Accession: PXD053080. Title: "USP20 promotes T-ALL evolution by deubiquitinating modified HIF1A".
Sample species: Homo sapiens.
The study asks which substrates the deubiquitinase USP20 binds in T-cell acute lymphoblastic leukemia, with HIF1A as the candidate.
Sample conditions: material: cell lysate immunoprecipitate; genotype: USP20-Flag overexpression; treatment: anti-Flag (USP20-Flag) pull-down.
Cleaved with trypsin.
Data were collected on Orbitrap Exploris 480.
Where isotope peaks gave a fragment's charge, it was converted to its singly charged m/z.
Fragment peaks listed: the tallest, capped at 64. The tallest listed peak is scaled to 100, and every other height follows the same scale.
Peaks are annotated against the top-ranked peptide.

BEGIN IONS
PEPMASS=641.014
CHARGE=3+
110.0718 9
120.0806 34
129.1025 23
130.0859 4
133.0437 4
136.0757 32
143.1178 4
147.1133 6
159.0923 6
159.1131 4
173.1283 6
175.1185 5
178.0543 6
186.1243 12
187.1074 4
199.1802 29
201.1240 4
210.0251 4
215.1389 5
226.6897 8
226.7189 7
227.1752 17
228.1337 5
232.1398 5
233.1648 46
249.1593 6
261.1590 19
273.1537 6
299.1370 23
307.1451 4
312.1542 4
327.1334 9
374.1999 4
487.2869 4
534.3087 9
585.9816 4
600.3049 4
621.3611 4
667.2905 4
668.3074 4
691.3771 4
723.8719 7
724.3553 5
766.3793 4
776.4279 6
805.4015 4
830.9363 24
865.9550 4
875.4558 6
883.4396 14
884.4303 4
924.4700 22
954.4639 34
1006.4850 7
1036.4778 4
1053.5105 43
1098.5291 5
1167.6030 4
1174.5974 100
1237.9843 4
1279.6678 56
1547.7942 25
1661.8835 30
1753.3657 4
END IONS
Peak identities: [(120.0806, "immonium F"), (129.1025, "y1-H2O+"), (130.0859, "y1-NH3+"), (133.0437, "immonium C(cam)"), (147.1133, "y1+"), (233.1648, "a2+"), (261.1590, "b2+"), (273.1537, "internal-SGK"), (307.1451, "y2+"), (667.2905, "y5+"), (723.8719, "y13++"), (830.9363, "y15++"), (1174.5974, "y10+"), (1547.7942, "y14+")]
Possible identities:
1. FILTSGKPPTIVC[Carbamidomethyl]SIC[Carbamidomethyl]K (90%)
Chemical formula: C86H145N21O24S2; Theoretical neutral mass: 1920.0213 Da; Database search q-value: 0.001; From protein: Terminal uridylyltransferase 4 (TUT4, Q5TAX3); Position in protein: 903-919; Protein's organism: Homo sapiens; Precursor neutral mass: 1920.020 Da; Order taken from the database: F1-I2, S5-K7, P8-V12, C13-I15